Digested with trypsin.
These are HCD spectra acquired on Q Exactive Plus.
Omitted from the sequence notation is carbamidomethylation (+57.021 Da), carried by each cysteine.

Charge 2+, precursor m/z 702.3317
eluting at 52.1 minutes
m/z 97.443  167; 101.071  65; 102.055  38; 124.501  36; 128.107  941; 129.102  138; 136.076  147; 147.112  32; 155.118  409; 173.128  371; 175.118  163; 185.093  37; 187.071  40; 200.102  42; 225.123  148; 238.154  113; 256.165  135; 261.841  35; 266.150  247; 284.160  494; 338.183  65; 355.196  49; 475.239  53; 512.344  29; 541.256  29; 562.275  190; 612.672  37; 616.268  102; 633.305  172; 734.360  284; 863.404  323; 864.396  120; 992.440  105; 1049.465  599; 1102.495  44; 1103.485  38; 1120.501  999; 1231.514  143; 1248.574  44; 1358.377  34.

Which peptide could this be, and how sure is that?
[+42.0106]-LQAGEETASHYR
Probability correct: 0.85

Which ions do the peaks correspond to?
immonium Q at 101.071; immonium E at 102.055; a1+ at 128.107; immonium Y at 136.076; y1+ at 175.118; int. GE at 187.071; int. QA at 200.102; a2+ at 256.165; b2-H2O+ at 266.150; b2+ at 284.160; y2+ at 338.183; b3+ at 355.196; y3+ at 475.239; b5+ at 541.256; y4+ at 562.275; y11-NH3++ at 616.268; y5+ at 633.305; y6+ at 734.360; y7+ at 863.404; y8+ at 992.440; y9+ at 1049.465; y10-H2O+ at 1102.495; y10-NH3+ at 1103.485; y10+ at 1120.501; y11-NH3+ at 1231.514; y11+ at 1248.574

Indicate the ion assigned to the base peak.
Peak m/z 1120.501 -> y10+: the last 10 residues (AGEETASHYR), charge 1+.